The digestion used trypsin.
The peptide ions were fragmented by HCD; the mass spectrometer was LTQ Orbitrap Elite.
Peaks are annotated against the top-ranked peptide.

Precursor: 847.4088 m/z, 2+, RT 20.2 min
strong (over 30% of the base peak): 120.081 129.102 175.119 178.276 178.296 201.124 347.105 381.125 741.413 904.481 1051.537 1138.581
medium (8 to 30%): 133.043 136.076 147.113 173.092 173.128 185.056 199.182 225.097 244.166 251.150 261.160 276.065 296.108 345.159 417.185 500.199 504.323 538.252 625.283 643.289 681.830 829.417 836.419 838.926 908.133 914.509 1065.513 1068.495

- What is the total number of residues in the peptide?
  Residue count: 14.

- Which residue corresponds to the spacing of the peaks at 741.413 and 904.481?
  The two peaks differ by 163.068; this matches tyrosine (Y), residue mass 163.063.

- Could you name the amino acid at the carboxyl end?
  Arginine (R)

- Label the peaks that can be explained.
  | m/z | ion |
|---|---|
| 175.12 | y1 |
| 741.41 | y6 |
| 904.48 | y7 |
| 1051.54 | y8 |
| 1138.58 | y9 |
| 681.83 | y11^2+ |
| 201.12 | b2 |
| 643.29 | b6 |
| 417.19 | y3-NH3 |
| 538.25 | b5-H2O |
| 625.28 | b6-H2O |
| 173.13 | a2 |
| 225.10 | SH internal |
| 120.08 | immonium F |
| 136.08 | immonium Y |

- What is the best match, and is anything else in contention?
  TVMSHSFYPPLMQR
Confidence: 99%

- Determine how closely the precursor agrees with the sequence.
  By calculation the m/z is 847.4131, which means an error of -5.1 ppm.

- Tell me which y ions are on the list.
  y1, y6, y7, y8, y9 and y11.

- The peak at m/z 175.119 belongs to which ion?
  Assignment for m/z 175.119: y1, i.e. the last residue (R), charge 1+.